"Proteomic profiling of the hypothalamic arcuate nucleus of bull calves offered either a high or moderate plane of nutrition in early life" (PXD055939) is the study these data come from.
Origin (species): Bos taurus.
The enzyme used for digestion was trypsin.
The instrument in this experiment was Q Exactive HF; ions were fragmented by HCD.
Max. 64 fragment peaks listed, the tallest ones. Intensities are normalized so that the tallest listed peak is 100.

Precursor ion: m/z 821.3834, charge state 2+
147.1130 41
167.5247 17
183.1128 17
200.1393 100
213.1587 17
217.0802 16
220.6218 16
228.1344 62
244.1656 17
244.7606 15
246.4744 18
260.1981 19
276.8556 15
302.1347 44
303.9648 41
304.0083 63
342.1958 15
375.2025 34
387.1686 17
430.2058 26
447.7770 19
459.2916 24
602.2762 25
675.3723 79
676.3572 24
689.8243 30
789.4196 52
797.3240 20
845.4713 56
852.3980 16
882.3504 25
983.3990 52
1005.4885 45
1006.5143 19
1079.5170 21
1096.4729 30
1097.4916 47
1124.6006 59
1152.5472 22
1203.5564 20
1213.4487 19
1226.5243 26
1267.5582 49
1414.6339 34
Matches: {"NLFDM[Oxidation]C[Carbamidomethyl]GISEAQLK": "99%"}
Elemental formula: C69H112N18O24S2
Bonds covered: 8 of 13
Protein: Actin nucleation-promoting factor WASL (WASL, Q95107)
Taxon: Bos taurus
Interpreted peaks: 147.1130 (y1 +K), 260.1981 (y2 +L), 459.2916 (y4 +AQ), 675.3723 (y6 +SE), 845.4713 (y8 +GI), 1152.5472 (y10 +M[Oxidation]C[Carbamidomethyl]), 1267.5582 (y11 +D), 1414.6339 (y12 +F), 228.1344 (b2 +NL), 375.2025 (b3 +F), 200.1393 (a2)